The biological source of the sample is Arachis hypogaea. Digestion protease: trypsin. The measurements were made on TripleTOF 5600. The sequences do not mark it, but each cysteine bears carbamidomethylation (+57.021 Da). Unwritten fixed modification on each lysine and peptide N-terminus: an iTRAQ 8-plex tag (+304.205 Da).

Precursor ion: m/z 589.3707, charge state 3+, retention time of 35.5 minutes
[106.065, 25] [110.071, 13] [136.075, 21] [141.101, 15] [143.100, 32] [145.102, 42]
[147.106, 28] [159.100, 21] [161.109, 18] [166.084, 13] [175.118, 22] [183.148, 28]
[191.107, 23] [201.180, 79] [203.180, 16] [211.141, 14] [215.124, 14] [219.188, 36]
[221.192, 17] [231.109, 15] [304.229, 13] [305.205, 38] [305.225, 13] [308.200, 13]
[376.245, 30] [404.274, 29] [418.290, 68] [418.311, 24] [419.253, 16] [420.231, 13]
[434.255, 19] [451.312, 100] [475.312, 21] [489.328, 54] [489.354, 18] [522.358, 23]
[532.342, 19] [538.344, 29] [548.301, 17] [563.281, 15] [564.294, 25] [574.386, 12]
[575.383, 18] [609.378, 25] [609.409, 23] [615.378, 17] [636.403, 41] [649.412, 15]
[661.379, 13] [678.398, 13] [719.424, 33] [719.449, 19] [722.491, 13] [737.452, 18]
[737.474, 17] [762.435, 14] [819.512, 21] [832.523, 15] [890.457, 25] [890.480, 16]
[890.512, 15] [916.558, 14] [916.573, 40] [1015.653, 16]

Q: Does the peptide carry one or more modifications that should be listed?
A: Nope.

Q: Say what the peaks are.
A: 451.312 (y1 +K), 538.344 (y2 +S), 609.378 (y3 +A), 819.512 (y5 +PL), 916.573 (y6 +P), 418.290 (b1 +I), 489.328 (b2 +A), 636.403 (b3 +F), 737.452 (b4 +T), 719.424 (b4-H2O), 832.523 (b5-H2O)

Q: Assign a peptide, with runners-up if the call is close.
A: IAFTIPPLASK
P(correct): 99%

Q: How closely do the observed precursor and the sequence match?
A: Taking 589.3727 as the calculated m/z, the error equals -3.4 ppm.

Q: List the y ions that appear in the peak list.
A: y1, y2, y3, y5 and y6.

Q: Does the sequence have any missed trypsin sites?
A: No site was missed.